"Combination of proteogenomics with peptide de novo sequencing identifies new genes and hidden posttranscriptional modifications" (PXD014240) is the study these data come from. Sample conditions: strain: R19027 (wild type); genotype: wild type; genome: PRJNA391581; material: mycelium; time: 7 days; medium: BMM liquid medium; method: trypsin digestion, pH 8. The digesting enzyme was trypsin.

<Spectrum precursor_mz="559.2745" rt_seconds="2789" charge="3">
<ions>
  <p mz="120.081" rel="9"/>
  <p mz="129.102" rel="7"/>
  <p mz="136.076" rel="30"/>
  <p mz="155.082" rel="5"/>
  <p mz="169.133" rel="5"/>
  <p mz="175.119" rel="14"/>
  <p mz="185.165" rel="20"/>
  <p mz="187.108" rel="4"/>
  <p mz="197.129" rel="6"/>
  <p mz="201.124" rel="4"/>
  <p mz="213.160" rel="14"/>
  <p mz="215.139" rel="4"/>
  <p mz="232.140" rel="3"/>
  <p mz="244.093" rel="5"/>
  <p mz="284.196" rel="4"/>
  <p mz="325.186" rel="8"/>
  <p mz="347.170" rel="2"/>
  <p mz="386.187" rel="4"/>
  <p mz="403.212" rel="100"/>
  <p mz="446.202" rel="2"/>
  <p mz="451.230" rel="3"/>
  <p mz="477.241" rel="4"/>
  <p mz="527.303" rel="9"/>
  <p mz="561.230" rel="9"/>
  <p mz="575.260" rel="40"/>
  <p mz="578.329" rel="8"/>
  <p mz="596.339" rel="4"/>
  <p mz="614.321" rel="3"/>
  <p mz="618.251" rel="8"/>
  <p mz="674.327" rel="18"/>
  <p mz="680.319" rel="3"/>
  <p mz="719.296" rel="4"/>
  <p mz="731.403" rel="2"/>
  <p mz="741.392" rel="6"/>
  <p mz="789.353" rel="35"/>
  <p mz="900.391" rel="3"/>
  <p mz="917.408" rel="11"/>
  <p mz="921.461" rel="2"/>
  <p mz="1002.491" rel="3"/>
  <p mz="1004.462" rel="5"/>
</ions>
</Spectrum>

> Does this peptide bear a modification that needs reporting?
No modifications to list.

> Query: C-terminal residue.
Arginine (R).

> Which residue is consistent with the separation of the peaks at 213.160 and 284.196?
The observed gap, 71.036, agrees with the residue mass of alanine (A), 71.037.

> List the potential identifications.
VLATGPGYQDVGDPMR
Chance of being right: 0.99

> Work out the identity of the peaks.
imm Y 136.076; GP internal 155.082; y1 175.119; a2 185.165; b2 213.160; QD internal 244.093; b3 284.196; y3-NH3 386.187; y3 403.212; PGYQ internal 446.202; PGYQD internal 561.230; y5 575.260; b7-H2O 578.329; b7 596.339; y6 674.327; b8-H2O 741.392; y7 789.353; y8-NH3 900.391; y8 917.408; b10 1002.491